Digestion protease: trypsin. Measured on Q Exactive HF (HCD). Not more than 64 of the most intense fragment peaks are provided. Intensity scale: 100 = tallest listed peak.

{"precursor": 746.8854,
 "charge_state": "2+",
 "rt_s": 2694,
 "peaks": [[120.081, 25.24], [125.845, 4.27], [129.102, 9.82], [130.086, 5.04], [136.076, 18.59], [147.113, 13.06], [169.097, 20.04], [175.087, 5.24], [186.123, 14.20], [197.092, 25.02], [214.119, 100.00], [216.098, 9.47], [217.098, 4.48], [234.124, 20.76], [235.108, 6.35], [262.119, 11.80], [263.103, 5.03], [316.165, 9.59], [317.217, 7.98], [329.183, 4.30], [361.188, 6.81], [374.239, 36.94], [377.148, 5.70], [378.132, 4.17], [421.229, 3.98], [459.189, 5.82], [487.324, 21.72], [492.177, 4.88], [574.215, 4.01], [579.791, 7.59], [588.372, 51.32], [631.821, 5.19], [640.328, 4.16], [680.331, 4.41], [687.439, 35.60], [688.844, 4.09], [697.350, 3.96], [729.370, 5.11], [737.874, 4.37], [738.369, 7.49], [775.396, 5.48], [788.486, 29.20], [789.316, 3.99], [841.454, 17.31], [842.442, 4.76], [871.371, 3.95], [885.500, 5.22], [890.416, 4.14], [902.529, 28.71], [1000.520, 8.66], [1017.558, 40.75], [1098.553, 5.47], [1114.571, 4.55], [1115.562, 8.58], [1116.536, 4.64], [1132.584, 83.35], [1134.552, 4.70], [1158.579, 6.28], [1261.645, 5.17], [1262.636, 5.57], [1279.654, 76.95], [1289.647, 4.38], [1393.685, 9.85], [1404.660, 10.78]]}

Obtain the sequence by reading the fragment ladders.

Precursor: m/z 746.8854; charge: 2+; neutral mass: 1491.756 Da.

From the C-terminus, the y series, with water plus one proton (19.018) as its origin:
y1 147.113: +128.095 = K
y3 317.217: +170.104 = possibly A + V, or G + L/I
y4 374.239: +57.022 = G
y5 487.324: +113.085 = L/I
y6 588.372: +101.048 = T
y7 687.439: +99.067 = V
y8 788.486: +101.047 = T
y9 902.529: +114.043 = N
y10 1017.558: +115.029 = D
y11 1132.584: +115.026 = D
y12 1279.654: +147.070 = F
y13 1393.685: +114.031 = N
Between the last y ion and the whole peptide (MH+): 99.08 = V

Stepping through the b ions from the N-terminus, beginning from a proton (1.007):
b2 214.119: +213.112 = possibly G + R, or N + V
b3 361.188: +147.069 = F

Together the steps give VNFDDNTVTLG[gap 170.104]K, with each open stretch written as its mass. L = Leu or Ile.

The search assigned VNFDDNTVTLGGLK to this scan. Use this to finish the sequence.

170.104 Da is GL, whose residues add up to 170.106.
Calculated mass 1491.757 Da; observed 1491.756 Da.

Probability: 99%
Assignments:
120.08 → F immonium
129.10 → y_1-H2O
130.09 → y_1-NH3
147.11 → y_1
186.12 → a_2
197.09 → b_2-NH3
214.12 → b_2
216.10 → internal NT
234.12 → internal NF-CO
235.11 → internal FD-CO
262.12 → internal NF
263.10 → internal FD
317.22 → y_3
329.18 → internal TLGG
361.19 → b_3
374.24 → y_4
377.15 → internal NFD
378.13 → internal FDD
459.19 → b_4-NH3
487.32 → y_5
574.22 → b_5-NH3
588.37 → y_6
631.82 → y_12-NH3^2
640.33 → y_12^2
687.44 → y_7
688.84 → y_13-NH3^2
697.35 → y_13^2
737.87 → precursor-H2O^2
738.37 → precursor-NH3^2
788.49 → y_8
885.50 → y_9-NH3
902.53 → y_9
1017.56 → y_10
1114.57 → y_11-H2O
1115.56 → y_11-NH3
1132.58 → y_11
1261.65 → y_12-H2O
1262.64 → y_12-NH3
1279.65 → y_12
1393.69 → y_13